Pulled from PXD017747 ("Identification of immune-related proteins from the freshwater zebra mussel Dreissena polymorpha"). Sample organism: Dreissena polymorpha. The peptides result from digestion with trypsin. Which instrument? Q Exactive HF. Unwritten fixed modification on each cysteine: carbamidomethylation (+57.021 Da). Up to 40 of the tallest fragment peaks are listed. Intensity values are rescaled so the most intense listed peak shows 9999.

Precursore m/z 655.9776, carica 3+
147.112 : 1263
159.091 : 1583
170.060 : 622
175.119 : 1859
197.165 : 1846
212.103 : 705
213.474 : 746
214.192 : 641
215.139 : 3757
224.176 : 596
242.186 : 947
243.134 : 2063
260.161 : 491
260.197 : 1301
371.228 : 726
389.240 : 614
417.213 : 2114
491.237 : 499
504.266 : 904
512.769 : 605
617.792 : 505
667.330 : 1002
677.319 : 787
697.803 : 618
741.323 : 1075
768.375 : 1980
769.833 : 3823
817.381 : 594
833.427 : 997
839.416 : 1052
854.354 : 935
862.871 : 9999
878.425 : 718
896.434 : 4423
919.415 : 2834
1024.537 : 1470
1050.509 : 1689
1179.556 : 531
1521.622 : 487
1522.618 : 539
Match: KIWGSCTNADRWGCVR
Confidence: high, 99%
Modifications: only the fixed ones
Chemical formula: C83H128N28O24S2
Mass error: +0.6 ppm
Intensity explained: 51%
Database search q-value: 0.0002
Protein: GH16 domain-containing protein (DPMN_188878, A0A9D4DRI8)
Position in protein: 221-236
Taxon: Dreissena polymorpha
Neutral mass: 1964.911 Da
Order not shown by the fragments: T7-D10, G13-V15
Assigned peaks: 159.091 immonium W, 175.119 y1, 214.192 a2, 224.176 b2-H2O, 242.186 b2, 417.213 y6^2, 491.237 y4, 617.792 y10^2, 677.319 y5, 697.803 y11^2, 741.323 y12^2, 769.833 y13^2, 833.427 y6, 854.354 y14-NH3^2, 862.871 y14^2, 919.415 y15^2, 1521.622 y13-NH3, 1522.618 y13-NH3 M+1